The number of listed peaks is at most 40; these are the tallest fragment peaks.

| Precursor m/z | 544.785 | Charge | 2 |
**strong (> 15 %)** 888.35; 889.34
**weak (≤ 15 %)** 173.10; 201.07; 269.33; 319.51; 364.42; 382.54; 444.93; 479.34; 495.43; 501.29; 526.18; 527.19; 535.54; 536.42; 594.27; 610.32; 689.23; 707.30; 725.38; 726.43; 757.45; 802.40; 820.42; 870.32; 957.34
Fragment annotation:
269.33,y2 +HL
382.54,y3 +L
610.32,y5 +DL
725.38,y6 +D
888.35,y7 +Y
444.93,y7^2
201.07,b2 +SI
479.34,b4 +YD
594.27,b5 +D
820.42,b7 +LL
173.10,a2
726.43,y6 13C
889.34,y7 13C
Proposed peptide: SIYDDLLHL [near certain]
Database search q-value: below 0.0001 | Source protein: 2-oxoglutarate dehydrogenase complex component E1 (BEMITA_LOCUS5149, A0A9P0F2D5) | Organism: Bemisia tabaci | Neutral mass: 1087.555 Da | Order taken from the database: S1-I2, H8-L9

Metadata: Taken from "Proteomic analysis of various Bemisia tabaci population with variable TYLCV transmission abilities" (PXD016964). Sample origin: Bemisia tabaci. Sample details: material: whole adult insects; medium: cotton seedlings. enzyme=trypsin. The instrument was LTQ Orbitrap Velos. MS2 resolution: low (0.5 m/z tolerance).